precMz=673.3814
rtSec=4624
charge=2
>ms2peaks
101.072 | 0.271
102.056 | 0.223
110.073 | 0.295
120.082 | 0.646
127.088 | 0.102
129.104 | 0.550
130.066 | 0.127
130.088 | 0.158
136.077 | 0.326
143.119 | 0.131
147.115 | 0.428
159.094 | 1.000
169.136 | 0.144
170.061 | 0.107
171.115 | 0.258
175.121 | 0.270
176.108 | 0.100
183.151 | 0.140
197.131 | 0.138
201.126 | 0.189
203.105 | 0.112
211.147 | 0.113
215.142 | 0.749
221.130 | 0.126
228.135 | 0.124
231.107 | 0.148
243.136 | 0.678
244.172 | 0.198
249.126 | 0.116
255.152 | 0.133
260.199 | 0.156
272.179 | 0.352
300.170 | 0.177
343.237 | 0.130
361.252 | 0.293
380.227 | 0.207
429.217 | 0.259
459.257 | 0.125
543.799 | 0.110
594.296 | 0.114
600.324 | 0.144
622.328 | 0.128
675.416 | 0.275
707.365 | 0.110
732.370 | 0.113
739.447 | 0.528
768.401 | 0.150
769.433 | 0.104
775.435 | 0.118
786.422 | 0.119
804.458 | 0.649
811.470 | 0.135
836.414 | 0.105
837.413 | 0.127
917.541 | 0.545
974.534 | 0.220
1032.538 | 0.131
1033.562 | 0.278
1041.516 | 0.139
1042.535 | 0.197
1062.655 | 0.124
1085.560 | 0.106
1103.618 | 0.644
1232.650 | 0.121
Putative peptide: IEWLENTVTLK, probability 99%
Theoretical neutral mass: 1344.7289 Da
Precursor error: +14.4 ppm
Share of listed intensity explained: 49%
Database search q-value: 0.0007
Observed mass: 1344.748 Da
Cleavage: one end was not made by the enzyme
Order taken from the database: N6-V8
Peak identities: {"y1+": 147.115, "y2+": 260.199, "y3+": 361.252, "y6+": 675.416, "y7+": 804.458, "y8+": 917.541, "y9+": 1103.618, "y10+": 1232.650, "b2+": 243.136, "b3+": 429.217, "y1-H2O+": 129.104, "y1-NH3+": 130.088, "y3-H2O+": 343.237, "y5-H2O++": 272.179, "y9-NH3++": 543.799, "a2+": 215.142, "int TV": 201.126, "Imm-E": 102.056, "Imm-W": 159.094}

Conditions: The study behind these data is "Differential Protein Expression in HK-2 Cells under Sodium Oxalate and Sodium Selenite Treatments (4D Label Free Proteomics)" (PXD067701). Taxon: Homo sapiens. Recorded for this sample: strain: HK-2; material: cells. The digest was prepared with trypsin. Acquisition: HCD on Q Exactive.